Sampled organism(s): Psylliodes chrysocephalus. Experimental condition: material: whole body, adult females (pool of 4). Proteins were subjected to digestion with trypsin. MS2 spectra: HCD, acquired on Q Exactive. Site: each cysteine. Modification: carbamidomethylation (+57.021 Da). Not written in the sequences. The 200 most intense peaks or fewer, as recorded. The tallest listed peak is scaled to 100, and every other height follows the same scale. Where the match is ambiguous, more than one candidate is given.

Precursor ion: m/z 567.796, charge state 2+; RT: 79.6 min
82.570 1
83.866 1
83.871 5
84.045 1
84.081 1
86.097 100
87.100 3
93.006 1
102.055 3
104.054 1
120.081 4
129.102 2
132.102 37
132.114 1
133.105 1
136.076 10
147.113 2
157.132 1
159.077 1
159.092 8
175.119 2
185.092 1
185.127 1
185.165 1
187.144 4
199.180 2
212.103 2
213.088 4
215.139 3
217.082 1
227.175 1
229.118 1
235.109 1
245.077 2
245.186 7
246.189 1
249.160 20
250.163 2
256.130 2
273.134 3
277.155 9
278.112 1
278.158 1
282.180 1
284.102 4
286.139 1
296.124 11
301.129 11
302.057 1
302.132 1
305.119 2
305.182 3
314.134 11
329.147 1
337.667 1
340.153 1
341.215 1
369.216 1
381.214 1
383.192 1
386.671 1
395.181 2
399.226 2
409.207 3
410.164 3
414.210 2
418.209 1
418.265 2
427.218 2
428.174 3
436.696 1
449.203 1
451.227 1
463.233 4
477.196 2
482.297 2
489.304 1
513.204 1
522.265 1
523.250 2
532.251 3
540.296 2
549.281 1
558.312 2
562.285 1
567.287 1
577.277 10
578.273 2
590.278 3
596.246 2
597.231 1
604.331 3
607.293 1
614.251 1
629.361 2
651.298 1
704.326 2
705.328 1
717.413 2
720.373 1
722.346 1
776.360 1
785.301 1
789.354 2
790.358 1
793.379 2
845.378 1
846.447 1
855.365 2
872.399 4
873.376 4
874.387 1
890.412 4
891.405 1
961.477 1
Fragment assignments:
mz,ion
86.097,imm. L/I
87.100,imm. L/I isotope
132.102,y1
133.105,y1 isotope
136.076,imm. Y
159.092,imm. W
185.092,int. PD-CO
187.144,int. TI-CO
212.103,int. NP
213.088,int. PD
215.139,int. TI
217.082,int. DT
227.175,y2-H2O
245.186,y2
246.189,y2 isotope
249.160,a2
250.163,a2 isotope
273.134,int. WN-CO
277.155,b2
278.158,b2 isotope
296.124,int. PDT-H2O
301.129,int. WN
302.132,int. WN isotope
314.134,int. PDT
414.210,int. IWN
427.218,int. PDTI
463.233,b3
540.296,y5-H2O
549.281,a4
558.312,y5
577.277,b4
789.354,b6
790.358,b6 isotope
872.399,b7-H2O
873.376,b7-NH3
874.387,b7-NH3 isotope
890.412,b7
Likeliest peptide: YIWNPDTII (0.99)
Molecular formula: C55H79N11O15; Calculated mass: 1133.5757 Da; Bonds covered: 6 of 8; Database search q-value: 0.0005; Stretches of unproven order: Y1-I2, P5-D6